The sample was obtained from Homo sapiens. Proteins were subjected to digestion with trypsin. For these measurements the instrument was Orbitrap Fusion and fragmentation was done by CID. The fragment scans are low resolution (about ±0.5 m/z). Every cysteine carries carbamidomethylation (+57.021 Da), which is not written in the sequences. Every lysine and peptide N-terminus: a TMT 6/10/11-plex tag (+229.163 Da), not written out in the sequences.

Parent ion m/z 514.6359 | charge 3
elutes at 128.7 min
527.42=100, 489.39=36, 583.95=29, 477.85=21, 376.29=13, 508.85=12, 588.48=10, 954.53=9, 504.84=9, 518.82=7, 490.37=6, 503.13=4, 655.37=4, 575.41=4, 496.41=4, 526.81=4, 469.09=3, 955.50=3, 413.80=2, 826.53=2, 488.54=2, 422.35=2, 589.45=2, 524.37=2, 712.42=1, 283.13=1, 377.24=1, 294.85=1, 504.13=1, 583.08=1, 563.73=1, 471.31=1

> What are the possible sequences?
FFMGNQVLK
Probability correct: 99%

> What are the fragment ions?
mz,ion
527.42,b7^2
489.39,y2
477.85,b6^2
376.29,y1
508.85,precursor-H2O^3
588.48,y3
954.53,b6
490.37,y2 isotope
655.37,b3
496.41,a2
955.50,b6 isotope
413.80,b5^2
826.53,b5
589.45,y3 isotope
524.37,b2
712.42,b4

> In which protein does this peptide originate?
X-ray repair cross-complementing protein 5 (XRCC5, P13010), residues 355 to 363.

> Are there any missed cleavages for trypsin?
None present.

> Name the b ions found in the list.
b2, b3, b4, b5, b6 and b7.